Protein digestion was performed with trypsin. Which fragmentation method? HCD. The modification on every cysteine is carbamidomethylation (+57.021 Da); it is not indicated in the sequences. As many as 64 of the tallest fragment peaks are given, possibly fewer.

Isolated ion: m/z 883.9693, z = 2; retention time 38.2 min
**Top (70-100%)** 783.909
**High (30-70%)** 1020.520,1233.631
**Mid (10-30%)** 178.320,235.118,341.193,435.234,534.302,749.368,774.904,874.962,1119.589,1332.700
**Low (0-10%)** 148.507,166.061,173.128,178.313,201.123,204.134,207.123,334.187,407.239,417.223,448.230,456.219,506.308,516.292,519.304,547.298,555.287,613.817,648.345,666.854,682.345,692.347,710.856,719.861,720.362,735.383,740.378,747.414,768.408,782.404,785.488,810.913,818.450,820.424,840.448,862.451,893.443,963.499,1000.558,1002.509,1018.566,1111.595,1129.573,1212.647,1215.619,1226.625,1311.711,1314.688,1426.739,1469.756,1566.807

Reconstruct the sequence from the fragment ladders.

The precursor has m/z 883.9693 and charge 2+, which gives a neutral mass of 1765.924 Da.

The y series is read from the C-terminus and starts from water plus a proton (19.018):
y2 204.134: +185.116 = a gap, perhaps G + K
y3 341.193: +137.059 = H
y4 456.219: +115.026 = D
y5 555.287: +99.068 = V
y6 692.347: +137.060 = H
y7 749.368: +57.021 = G
y8 862.451: +113.083 = L/I
y9 963.499: +101.048 = T
y10 1020.520: +57.021 = G
y11 1119.589: +99.069 = V
y12 1233.631: +114.042 = N
y13 1332.700: +99.069 = V
y14 1469.756: +137.056 = H
y15 1566.807: +97.051 = P
Remaining mass between the last y ion and MH+: 200.12 = a gap, perhaps L/I + S, or T + V

b ladder, starting at 1.007 for a proton, read from the N-terminus:
b2 201.123: +200.116 = a gap, perhaps L/I + S, or T + V
b4 435.234: +234.111 = a gap, perhaps A + Y, or F + S, or H + P
b5 534.302: +99.068 = V
b6 648.345: +114.043 = N
b7 747.414: +99.069 = V
b(n) 1018.566: +271.152 = residues not identified by this step
b(n) 1212.647: +194.081 = a gap, perhaps G + H
b(n) 1311.711: +99.064 = V
b(n) 1426.739: +115.028 = D
What is left from the last b ion to MH+ less water: 322.18 = residues not identified by this step

What the steps support is {200.116}PHVNVGTLGHVDH{185.116}; they leave the rest open. L = Leu or Ile.

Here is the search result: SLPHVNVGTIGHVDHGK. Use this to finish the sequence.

200.116 = SL (calculated 200.116)
185.116 = GK (calculated 185.116)
Total: 1765.922 Da calculated, 1765.924 Da from the precursor.

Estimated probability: 99%
Assignments: y2 at 204.134, y3 at 341.193, y4 at 456.219, y5 at 555.287, y6 at 692.347, y7 at 749.368, y8 at 862.451, y9 at 963.499, y10 at 1020.520, y11 at 1119.589, y12 at 1233.631, y13 at 1332.700, y13^2 at 666.854, y14 at 1469.756, y14^2 at 735.383, y15 at 1566.807, y15^2 at 783.909, y16^2 at 840.448, b2 at 201.123, b4 at 435.234, b5 at 534.302, b6 at 648.345, b7 at 747.414, b10 at 1018.566, b12 at 1212.647, b13 at 1311.711, b14 at 1426.739, b15^2 at 782.404, b16^2 at 810.913, y10-H2O at 1002.509, y12-H2O at 1215.619, y13-H2O at 1314.688, y15-H2O^2 at 774.904, b4-H2O at 417.223, b5-H2O at 516.292, b10-H2O at 1000.558, a2 at 173.128, a4 at 407.239, a5 at 506.308, parent-H2O^2 at 874.962, int(PH-CO) at 207.123, int(PH) at 235.118, int(PHV) at 334.187, int(PHVN) at 448.230, int(PHVNV) at 547.298